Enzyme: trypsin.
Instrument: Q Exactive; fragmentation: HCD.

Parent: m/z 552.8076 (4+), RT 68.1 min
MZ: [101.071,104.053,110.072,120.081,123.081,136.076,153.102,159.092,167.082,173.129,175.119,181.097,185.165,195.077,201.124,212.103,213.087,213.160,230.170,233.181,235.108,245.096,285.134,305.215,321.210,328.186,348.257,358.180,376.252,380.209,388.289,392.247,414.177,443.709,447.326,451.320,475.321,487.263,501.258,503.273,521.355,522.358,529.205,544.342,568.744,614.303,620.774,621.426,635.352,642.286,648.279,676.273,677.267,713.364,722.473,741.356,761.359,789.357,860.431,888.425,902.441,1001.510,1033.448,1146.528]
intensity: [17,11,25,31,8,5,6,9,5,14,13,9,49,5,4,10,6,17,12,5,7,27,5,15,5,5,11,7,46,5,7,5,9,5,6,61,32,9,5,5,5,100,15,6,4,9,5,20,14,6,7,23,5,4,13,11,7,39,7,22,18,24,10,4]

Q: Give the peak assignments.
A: y1 +K(+304.21) 451.32; y2 +A 522.36; y3 +V 621.43; y4 +T 722.47; b2 +VL 213.16; b3 +D 328.19; b6 +FEH 741.36; b7 +F 888.43; b8 +L 1001.51; b8 2+ 501.26; b10-H2O 2+ 614.30; a2 185.17; a6 713.36; a7 860.43; int(TV-CO) 173.13; int(TV) 201.12; int(PM(+15.99)) 245.10; int(HF) 285.13; int(LPM(+15.99)) 358.18; int(FEH) 414.18; int(DFEH) 529.21; imm Q 101.07; imm M 104.05; imm H 110.07; imm F 120.08; intact tag 305.22

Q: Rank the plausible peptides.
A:
- VLDFEHFLPM(+15.99)LQTVAK(+304.21) (98%)